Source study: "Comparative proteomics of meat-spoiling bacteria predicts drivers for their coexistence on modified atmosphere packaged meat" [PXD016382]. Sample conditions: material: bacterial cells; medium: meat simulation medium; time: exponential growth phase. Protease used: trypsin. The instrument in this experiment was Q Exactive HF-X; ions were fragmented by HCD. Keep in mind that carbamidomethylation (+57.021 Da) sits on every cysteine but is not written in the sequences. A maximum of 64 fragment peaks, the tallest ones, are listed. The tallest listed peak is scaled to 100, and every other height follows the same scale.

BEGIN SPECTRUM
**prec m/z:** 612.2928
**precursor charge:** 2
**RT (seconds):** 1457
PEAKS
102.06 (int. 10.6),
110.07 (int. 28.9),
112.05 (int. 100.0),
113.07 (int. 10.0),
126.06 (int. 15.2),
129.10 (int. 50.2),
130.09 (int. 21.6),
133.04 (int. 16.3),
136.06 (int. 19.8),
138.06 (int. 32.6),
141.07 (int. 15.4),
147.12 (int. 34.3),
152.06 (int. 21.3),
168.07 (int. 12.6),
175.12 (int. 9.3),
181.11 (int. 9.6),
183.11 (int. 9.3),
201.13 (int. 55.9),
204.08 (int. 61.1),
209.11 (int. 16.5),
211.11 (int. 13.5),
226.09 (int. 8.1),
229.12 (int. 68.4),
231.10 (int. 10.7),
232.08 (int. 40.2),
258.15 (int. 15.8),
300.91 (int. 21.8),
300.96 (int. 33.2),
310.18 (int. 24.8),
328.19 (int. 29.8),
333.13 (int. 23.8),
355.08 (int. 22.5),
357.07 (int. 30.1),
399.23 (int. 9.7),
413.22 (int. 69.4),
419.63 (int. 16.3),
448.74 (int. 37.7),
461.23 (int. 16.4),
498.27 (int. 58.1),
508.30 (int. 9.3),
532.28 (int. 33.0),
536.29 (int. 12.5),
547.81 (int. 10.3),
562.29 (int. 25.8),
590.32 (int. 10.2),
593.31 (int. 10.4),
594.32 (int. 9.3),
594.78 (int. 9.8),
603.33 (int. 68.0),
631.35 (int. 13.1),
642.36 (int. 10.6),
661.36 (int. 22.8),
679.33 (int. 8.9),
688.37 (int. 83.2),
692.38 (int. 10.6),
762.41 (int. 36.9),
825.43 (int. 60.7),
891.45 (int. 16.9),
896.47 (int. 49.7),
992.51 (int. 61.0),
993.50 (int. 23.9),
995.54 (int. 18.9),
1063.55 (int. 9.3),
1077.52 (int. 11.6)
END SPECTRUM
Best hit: CATETVSEAQK [99%]
Molecular formula: C48H82N14O21S
Mass error: +17.2 ppm
Explained intensity: 28%
From protein: 33 kDa chaperonin (hslO, A0A5F0MN35)
Protein positions: 21-31
Measured neutral mass: 1222.571 Da
Peptide ends: one end was not made by the enzyme
Peaks accounted for: immonium E at 102.06; y1-H2O at 129.10; y1-NH3 at 130.09; a1 at 133.04; y1 at 147.12; a2 at 204.08; b2 at 232.08; y2-NH3 at 258.15; b3 at 333.13; y10²⁺ at 532.28; y5 at 562.29; y6 at 661.36; y7 at 762.41; y8 at 891.45; y9 at 992.51; y10 at 1063.55